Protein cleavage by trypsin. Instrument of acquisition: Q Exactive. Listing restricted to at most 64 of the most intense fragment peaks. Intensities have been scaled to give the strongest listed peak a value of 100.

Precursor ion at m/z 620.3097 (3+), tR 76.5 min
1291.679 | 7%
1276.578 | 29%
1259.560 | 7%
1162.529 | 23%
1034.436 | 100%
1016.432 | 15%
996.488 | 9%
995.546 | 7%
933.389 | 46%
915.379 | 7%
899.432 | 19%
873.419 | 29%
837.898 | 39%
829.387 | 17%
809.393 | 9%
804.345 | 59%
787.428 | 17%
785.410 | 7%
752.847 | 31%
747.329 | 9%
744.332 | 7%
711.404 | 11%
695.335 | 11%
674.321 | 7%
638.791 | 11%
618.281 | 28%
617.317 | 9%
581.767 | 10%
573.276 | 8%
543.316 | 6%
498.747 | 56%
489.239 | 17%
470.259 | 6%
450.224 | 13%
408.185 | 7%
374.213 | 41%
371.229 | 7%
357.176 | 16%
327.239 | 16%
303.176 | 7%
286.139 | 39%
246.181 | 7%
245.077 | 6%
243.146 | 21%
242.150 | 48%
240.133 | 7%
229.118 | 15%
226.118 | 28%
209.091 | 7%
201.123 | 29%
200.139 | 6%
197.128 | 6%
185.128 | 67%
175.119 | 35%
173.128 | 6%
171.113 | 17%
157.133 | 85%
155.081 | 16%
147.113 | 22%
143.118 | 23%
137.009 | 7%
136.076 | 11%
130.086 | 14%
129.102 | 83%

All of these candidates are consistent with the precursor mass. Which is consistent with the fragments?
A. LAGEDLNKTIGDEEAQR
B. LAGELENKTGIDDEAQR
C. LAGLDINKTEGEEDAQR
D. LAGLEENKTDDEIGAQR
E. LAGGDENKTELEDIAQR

C

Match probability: 0.99
Ions assigned: 1034.436 = y9 | 157.133 = a2 | 185.128 = b2 | 804.345 = y7 | 242.150 = b3 | 933.389 = y8 | 374.213 = y3 | 286.139 = int GLD | 837.898 = y15++ | 175.119 = y1 | 752.847 = y13++ | 201.123 = int LD-CO | 873.419 = y16++ | 1276.578 = y11 | 618.281 = y5 | 1162.529 = y10 | 143.118 = int GL-CO | 243.146 = int NK | 171.113 = int GL | 489.239 = y4 | 829.387 = y15-NH3++ | 357.176 = int AGLD | 229.118 = int LD | 1016.432 = y9-H2O | 638.791 = y11++ | 695.335 = y12++ | 581.767 = y10++ | 747.329 = y6 | 809.393 = y14++ | 1259.560 = y11-NH3 | 303.176 = y2 | 744.332 = y13-NH3++ | 915.379 = y8-H2O | 470.259 = b5 | 245.077 = int ED